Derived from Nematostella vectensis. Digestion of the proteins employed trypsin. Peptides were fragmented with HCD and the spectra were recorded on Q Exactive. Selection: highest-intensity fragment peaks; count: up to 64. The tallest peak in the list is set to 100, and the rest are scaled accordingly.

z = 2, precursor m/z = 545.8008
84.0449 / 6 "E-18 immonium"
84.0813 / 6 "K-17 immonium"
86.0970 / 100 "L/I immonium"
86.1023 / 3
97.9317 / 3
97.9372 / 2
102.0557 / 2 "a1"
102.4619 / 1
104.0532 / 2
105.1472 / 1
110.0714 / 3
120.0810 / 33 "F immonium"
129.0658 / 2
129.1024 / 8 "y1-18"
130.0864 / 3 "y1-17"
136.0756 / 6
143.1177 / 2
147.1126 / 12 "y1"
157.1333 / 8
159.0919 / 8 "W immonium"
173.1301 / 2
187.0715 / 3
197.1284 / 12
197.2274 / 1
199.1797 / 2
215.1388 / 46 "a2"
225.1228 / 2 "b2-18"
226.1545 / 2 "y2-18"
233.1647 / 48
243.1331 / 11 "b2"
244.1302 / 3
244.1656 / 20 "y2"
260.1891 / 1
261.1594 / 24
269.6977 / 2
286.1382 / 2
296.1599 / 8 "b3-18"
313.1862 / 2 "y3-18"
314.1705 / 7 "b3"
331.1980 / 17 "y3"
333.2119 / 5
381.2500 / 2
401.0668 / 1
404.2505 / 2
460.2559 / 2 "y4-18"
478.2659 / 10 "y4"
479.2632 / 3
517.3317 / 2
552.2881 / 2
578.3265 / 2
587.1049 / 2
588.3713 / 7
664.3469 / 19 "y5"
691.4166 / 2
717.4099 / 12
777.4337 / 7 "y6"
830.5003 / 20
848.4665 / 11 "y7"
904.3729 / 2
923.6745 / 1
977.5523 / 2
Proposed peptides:
1. EIALWFSPK (0.99)
Mods: none
Formula: C54H79N11O13
Theoretical neutral mass: 1089.5859 Da
Backbone bonds with an ion: 7 of 8
Neutral mass: 1089.587 Da
Stretches of unproven order: E1-I2